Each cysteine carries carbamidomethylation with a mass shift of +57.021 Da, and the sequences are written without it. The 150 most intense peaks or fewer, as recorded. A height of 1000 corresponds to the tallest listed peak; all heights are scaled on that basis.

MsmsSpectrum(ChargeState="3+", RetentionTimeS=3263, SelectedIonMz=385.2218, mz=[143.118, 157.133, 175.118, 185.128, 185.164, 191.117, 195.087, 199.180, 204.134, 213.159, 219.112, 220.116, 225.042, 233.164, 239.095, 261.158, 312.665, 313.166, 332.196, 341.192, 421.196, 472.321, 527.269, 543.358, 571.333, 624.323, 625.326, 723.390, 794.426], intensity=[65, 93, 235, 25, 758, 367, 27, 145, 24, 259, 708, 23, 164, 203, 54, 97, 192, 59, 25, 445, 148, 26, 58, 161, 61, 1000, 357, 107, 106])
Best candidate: VLFAVPWHGK, probability 99%
Modifications: none
Theoretical neutral mass: 1152.6444 Da
Error: -0.7 ppm
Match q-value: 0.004
Marked peaks:
204.134: y2
341.192: y3
527.269: y4
624.323: y5
312.665: y5 2+
723.390: y6
794.426: y7
213.159: b2
185.164: a2
191.117: int FA-CO
195.087: int HG
219.112: int FA
233.164: int LF-CO
261.158: int LF
332.196: int LFA
421.196: int PWH
220.116: int FA isotope
313.166: y5 2+ isotope
625.326: y5 isotope

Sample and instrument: Proteolysis: trypsin. Which instrument? Q Exactive HF.